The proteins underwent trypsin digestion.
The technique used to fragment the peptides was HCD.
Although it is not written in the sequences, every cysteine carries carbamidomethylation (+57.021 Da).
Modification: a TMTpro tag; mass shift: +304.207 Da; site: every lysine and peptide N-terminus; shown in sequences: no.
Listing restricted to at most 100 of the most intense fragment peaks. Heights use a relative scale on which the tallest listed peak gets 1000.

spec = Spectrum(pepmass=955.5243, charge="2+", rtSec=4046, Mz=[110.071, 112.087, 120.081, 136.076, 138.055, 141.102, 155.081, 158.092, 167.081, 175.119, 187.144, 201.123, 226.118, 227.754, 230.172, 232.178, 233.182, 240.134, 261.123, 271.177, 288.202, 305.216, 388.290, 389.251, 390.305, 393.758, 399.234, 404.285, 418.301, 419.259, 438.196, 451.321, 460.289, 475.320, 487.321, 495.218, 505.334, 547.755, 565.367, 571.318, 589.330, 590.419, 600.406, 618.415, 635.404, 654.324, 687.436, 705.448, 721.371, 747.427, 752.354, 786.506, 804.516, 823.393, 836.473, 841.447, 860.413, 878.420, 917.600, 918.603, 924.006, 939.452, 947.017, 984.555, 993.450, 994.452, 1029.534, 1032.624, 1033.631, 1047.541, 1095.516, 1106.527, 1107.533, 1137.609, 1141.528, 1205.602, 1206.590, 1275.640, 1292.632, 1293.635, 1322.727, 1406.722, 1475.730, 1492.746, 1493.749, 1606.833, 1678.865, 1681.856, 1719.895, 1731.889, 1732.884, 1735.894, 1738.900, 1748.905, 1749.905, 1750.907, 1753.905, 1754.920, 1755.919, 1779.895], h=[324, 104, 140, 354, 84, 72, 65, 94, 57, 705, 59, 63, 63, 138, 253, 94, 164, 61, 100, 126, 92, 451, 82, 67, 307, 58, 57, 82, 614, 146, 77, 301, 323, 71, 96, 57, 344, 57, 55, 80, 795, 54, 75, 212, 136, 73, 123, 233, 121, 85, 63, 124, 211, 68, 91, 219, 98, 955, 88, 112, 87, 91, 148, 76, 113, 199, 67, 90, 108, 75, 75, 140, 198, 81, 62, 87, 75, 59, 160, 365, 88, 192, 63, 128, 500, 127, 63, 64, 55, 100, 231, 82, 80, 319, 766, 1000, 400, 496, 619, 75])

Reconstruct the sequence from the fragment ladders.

Taking the precursor at m/z 955.5243 with its charge of 2+, we get a neutral mass of 1909.034 Da.

y ladder, starting at 19.018 for water plus a proton, read from the C-terminus:
y1 175.119: +156.101 = R
y2 288.202: +113.083 = L/I
y3 389.251: +101.049 = T
y4 460.289: +71.038 = A
y5 589.330: +129.041 = E
y ion 878.420: +289.090 = a gap, perhaps C(+57.02) + E
y ion 993.450: +115.030 = D
y ion 1106.527: +113.077 = L/I
y ion 1205.602: +99.075 = V
y ion 1292.632: +87.030 = S
y ion 1492.746: +200.114 = a gap, perhaps L/I + S, or T + V
The whole peptide (MH+) lies 417.30 above the last y ion, matching L/I with the terminal +304.21

Beginning at a proton (1.007), read the b ions from the N-terminus:
b1 418.301: +417.294 = L/I with the terminal +304.21
b2 505.334: +87.033 = S
b3 618.415: +113.081 = L/I
b4 705.448: +87.033 = S
b5 804.516: +99.068 = V
b6 917.600: +113.084 = L/I
b7 1032.624: +115.024 = D

Sequence with mass gaps: LSLSVLD[289.090]EATLR. I and L are not distinguished.

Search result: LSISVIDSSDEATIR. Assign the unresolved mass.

289.090 Da is SSD, whose residues add up to 289.091.
The whole peptide comes to 1909.033 Da, against 1909.034 measured.

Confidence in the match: confident, 99%
Assigned peaks:
112.087 → imm. R-17
158.092 → y1-17
175.119 → y1
271.177 → y2-17
288.202 → y2
305.216 → cleaved tag
389.251 → y3
390.305 → a1
418.301 → b1
460.289 → y4
487.321 → b2-18
505.334 → b2
571.318 → y5-18
589.330 → y5
590.419 → a3
600.406 → b3-18
618.415 → b3
687.436 → b4-18
705.448 → b4
786.506 → b5-18
804.516 → b5
860.413 → y8-18
878.420 → y8
917.600 → b6
947.017 → precursor-17^2+
993.450 → y9
1032.624 → b7
1033.631 → b7 isotope
1106.527 → y10
1205.602 → y11
1292.632 → y12
1475.730 → y14-17
1492.746 → y14